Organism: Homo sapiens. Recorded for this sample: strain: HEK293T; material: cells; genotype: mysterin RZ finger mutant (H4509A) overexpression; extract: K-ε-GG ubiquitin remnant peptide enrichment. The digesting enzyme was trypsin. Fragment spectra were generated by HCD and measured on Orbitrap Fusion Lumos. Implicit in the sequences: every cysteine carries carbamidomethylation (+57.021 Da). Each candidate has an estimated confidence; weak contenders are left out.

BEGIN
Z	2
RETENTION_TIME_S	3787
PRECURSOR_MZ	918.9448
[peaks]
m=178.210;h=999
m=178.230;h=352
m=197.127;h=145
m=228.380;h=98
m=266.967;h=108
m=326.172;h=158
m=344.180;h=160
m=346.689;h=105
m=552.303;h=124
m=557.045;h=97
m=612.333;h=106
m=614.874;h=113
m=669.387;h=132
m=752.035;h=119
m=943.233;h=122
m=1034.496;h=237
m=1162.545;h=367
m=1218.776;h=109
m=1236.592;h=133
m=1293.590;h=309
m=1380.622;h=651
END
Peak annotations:
ion	m/z
y7	1034.496
y8 +Q	1162.545
y9 +M	1293.590
y10 +S	1380.622
b3 +LTE	344.180
b2-H2O	197.127
b3-H2O	326.172
Interpretation: LTELSMQDEELMK[+114.0429]R
Est. probability: 90%
Elemental formula: C75H129N21O28S2; Monoisotopic mass: 1835.8757 Da; Mass error: -0.4 ppm; Explained intensity: 43%; Source protein: Mitochondrial import inner membrane translocase subunit Tim10 (TIMM10, P62072); Residues: 69-82; Organism: Homo sapiens; Precursor neutral mass: 1835.875 Da; Residues whose order the peaks leave open: L1-E3, D8-R14